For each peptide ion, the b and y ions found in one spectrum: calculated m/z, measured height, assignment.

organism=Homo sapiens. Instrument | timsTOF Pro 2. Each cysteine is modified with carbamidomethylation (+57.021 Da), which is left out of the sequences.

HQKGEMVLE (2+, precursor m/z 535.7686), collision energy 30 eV
261.145=32% y2, 266.125=54% b2, 394.220=67% b3, 451.241=28% b4, 580.284=66% b5,
711.324=100% b6, 805.412=25% y7, 810.393=45% b7, 923.477=30% b8, 933.471=34% y8

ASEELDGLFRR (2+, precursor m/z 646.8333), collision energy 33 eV
417.162=82% b4, 530.246=77% b5, 591.373=91% y4, 645.273=79% b6, 648.394=100% y5,
763.421=54% y6, 815.378=40% b8, 1118.548=93% b10

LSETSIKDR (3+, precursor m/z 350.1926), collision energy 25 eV
266.166=13% y4^2, 290.146=18% y2, 309.682=17% y5^2, 360.206=5% y6^2, 418.241=59% y3,
424.727=11% y7^2, 468.243=15% y8^2, 531.325=20% y4, 618.357=69% y5, 719.405=100% y6,
848.447=13% y7

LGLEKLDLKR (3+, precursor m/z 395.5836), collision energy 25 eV
303.214=40% y2, 322.708=36% y5^2, 385.226=51% b7^2, 386.756=16% y6^2, 416.298=70% y3,
451.277=60% y7^2, 507.819=28% y8^2, 531.325=97% y4, 536.330=83% y9^2, 541.334=20% b5,
644.409=100% y5, 772.504=88% y6, 901.547=37% y7

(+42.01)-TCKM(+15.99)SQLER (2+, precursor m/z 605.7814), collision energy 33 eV
417.246=43% y3, 432.191=30% b3, 545.304=100% y4, 579.227=9% b4, 632.336=95% y5,
666.259=47% b5, 779.372=49% y6, 907.467=46% y7, 1067.497=46% y8